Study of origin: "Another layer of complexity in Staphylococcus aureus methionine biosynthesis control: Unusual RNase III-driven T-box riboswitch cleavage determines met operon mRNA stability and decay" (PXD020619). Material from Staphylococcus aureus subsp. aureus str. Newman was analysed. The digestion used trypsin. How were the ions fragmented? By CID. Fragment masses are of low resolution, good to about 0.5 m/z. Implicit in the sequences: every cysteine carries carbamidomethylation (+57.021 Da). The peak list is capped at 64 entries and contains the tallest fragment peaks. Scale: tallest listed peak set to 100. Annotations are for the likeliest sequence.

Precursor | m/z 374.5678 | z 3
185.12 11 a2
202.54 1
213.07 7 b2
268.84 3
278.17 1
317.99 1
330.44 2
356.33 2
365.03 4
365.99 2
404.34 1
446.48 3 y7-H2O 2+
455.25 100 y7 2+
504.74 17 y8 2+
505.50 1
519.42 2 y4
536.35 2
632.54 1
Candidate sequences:
1. LVYNIDLK[Label:13C(6)15N(2)]K[Label:13C(6)15N(2)]: confident, 99%
Mods: a heavy SILAC label on K8 and a heavy SILAC label on K9
Elemental formula: C40[13C]12H88N8[15N]4O14
Explained intensity: 87%
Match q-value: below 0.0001
Protein match: Uncharacterized protein (NWMN_0364, A0A0H3K685)
Protein positions: 159-167
Neutral mass: 1120.682 Da
Order taken from the database: Y3-I5, D6-K9